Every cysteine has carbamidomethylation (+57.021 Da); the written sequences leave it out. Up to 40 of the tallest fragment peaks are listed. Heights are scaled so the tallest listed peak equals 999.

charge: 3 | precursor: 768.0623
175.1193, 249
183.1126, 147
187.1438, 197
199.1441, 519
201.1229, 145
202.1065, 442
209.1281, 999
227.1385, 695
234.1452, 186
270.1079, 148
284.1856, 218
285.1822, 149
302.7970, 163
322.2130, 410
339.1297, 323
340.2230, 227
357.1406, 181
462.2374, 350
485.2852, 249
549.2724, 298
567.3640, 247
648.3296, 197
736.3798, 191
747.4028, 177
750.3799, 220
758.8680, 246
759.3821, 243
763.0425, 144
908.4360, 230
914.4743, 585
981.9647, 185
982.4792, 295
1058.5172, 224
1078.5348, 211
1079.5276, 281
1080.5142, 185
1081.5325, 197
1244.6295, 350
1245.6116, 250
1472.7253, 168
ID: [Delta:H(2)C(2)]-VTIFGESAGGISVSSHVVSPMSK
Confidence in the match: very likely, 85%
Alternatives: other (long shot, 15%)
Mods: an acetaldehyde adduct on the N-terminus | Theoretical neutral mass: 2301.1675 Da | Mass error: -1.0 ppm | Bonds covered: 11 of 22 | Protein: Carboxylic ester hydrolase (Ces2g, E9PV38) | Residues: 223-245 | Precursor neutral mass: 2301.165 Da | Order not fixed by the main ion series: V1-T2, G5-A8, G9-V13, S14-H16, P20-M21
Peaks accounted for:
  234.1452 y2
  462.2374 y4
  549.2724 y5
  648.3296 y6
  747.4028 y7
  1058.5172 y10
  736.3798 y15^2
  908.4360 y19^2
  981.9647 y20^2
  227.1385 b2
  340.2230 b3
  1244.6295 b13
  1078.5348 b22^2
  1080.5142 y22-NH3^2
  209.1281 b2-H2O
  322.2130 b3-H2O
  199.1441 a2
  183.1126 int IS-H2O
  201.1229 int IS

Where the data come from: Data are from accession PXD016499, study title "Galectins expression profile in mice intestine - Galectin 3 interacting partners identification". The specimen is from Mus musculus. Sample conditions: strain: C57BL/6; material: jejunum enterocytes. enzyme=trypsin. Fragment ions were generated by HCD.